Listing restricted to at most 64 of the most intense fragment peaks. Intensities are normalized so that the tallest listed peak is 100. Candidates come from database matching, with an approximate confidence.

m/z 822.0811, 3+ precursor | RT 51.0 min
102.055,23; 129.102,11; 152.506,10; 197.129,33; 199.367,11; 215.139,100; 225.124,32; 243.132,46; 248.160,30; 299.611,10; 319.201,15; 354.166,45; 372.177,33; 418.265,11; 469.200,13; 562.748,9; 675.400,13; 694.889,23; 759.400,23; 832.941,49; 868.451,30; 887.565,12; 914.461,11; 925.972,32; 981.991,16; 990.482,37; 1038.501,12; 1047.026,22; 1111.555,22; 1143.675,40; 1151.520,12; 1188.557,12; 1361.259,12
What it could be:
1. EIELEDAFENMGAQLVKEVATK (99%)
Mods: none
Mass error: +0.5 ppm
Intensity explained: 84%
Bonds covered: 14 of 21
Source protein: Chaperonin GroEL (groL, A0A4P9CBZ7)
Neutral mass: 2463.221 Da
Explained peaks:
y2 248.160
y3 319.201
y4 418.265
y6 675.400
y8 887.565
y11 1143.675
y13²⁺ 694.889
y14²⁺ 759.400
y15²⁺ 832.941
y16²⁺ 868.451
y17²⁺ 925.972
y18²⁺ 990.482
y19²⁺ 1047.026
y20²⁺ 1111.555
b2 243.132
b3 372.177
y1-H2O 129.102
y18-NH3²⁺ 981.991
y19-NH3²⁺ 1038.501
b2-H2O 225.124
b3-H2O 354.166
a1 102.055
a2 215.139

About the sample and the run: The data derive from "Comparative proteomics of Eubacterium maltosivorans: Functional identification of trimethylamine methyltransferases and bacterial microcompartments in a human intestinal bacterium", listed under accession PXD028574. Taxon: Eubacterium maltosivorans. Cell pellets were sonicated, reduced (DTT), denatured (urea), alkylated (acrylamide), cleaned up by PAC on speedbeads, trypsin-digested overnight; peptides analysed by nanoLC-MS/MS on an Orbitrap Exploris 480. The peptides come from proteins digested with trypsin. Acquisition details: instrument Orbitrap Exploris 480, fragmentation HCD.